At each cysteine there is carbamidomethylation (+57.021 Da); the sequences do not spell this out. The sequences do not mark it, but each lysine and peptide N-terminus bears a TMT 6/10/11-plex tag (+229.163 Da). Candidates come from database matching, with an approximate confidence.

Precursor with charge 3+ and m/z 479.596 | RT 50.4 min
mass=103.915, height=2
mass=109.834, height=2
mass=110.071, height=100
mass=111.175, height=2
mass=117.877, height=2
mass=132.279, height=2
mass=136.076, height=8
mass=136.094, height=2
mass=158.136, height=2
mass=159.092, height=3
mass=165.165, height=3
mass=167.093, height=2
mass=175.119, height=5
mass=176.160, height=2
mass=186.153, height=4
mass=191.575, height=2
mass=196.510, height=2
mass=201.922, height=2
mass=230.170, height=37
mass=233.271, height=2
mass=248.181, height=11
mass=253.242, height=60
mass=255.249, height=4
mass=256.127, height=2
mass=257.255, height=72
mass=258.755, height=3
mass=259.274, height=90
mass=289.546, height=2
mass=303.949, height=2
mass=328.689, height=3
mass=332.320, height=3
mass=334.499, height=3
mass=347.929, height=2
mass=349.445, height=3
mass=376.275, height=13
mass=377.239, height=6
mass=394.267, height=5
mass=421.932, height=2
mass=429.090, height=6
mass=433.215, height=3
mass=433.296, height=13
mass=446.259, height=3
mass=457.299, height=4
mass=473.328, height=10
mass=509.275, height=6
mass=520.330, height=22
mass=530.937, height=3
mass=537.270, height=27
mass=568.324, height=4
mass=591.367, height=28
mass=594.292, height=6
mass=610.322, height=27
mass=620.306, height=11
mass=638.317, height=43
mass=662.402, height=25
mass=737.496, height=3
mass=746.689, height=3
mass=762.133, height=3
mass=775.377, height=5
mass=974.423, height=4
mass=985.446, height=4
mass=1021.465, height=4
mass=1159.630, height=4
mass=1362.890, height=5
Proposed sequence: FCTHAASGK
Confidence: confident
PTMs: only the fixed ones; Formula: C57[13C]8H103N15[15N]2O17S; Theoretical neutral mass: 1435.7648 Da; Explained intensity: 48%; Backbone bonds with an ion: 8 of 8; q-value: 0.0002; Residues whose order the peaks leave open: none
Peaks accounted for: 110.071 (H immonium) | 638.317 (b3) | 230.170 (intact tag) | 591.367 (y4) | 537.270 (b2) | 610.322 (a3) | 662.402 (y5) | 520.330 (y3) | 433.296 (y2) | 376.275 (y1) | 620.306 (b3-H2O) | 509.275 (a2) | 377.239 (b1) | 775.377 (b4)

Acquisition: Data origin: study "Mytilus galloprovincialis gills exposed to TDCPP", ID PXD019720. The specimen is from Mytilus galloprovincialis. Sample conditions: run type: fraction series; material: gills; mixed conditions: control, solvent control (acetone) and TDCPP 10 µg/L at 7 and 28 days; extract: high pH reversed-phase peptide fraction; fraction: fraction 7. For digestion, trypsin was used. Instrument for these spectra: LTQ Orbitrap Elite.